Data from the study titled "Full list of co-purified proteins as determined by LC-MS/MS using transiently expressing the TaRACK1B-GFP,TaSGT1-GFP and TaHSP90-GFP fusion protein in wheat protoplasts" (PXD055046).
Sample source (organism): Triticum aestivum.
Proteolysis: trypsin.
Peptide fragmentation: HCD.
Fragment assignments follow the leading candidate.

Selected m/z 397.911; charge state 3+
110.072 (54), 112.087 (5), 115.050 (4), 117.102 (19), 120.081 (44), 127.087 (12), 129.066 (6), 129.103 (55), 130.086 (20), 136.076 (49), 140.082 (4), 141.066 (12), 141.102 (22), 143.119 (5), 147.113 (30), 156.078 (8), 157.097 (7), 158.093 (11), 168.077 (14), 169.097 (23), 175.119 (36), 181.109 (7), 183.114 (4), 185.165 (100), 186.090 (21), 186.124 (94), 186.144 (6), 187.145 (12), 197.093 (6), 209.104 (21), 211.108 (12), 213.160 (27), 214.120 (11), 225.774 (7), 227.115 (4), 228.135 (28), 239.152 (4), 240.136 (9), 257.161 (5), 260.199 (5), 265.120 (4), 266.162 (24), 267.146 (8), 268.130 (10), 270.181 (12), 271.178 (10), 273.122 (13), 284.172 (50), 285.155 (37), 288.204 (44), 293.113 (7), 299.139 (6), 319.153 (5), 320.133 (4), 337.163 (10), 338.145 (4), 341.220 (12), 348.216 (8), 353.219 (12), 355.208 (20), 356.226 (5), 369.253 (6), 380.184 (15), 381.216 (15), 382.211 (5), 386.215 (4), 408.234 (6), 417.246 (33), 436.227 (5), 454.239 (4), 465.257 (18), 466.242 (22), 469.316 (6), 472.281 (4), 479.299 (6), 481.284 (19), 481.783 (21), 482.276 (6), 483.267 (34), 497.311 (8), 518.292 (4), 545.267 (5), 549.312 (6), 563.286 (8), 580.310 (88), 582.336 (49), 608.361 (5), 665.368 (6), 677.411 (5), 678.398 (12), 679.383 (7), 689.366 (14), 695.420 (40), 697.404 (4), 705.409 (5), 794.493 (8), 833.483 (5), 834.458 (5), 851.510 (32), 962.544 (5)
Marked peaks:
110.072,immonium H
129.103,y1-H2O+
130.086,y1-NH3+
147.113,y1+
185.165,a2+
213.160,b2+
266.162,y2-H2O+
267.146,y2-NH3+
270.181,int. GVL
284.172,y2+
285.155,int. VQG
337.163,int. QAH
341.220,b3+
348.216,y6++
355.208,y3+
369.253,int. GVLV
381.216,b4-NH3+
465.257,y4-H2O+
466.242,y4-NH3+
469.316,a5+
479.299,b5-H2O+
481.783,y9-NH3++
483.267,y4+
497.311,b5+
582.336,y5+
678.398,y6-NH3+
695.420,y6+
794.493,y7+
851.510,y8+
962.544,y9-NH3+
Match: IVQGVLVQAHK (confident, 99%)
Modifications: none
Formula: C54H94N16O14
Calculated monoisotopic mass: 1190.7135 Da
Intensity explained: 45%
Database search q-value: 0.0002
Residues whose order the peaks leave open: I1-V2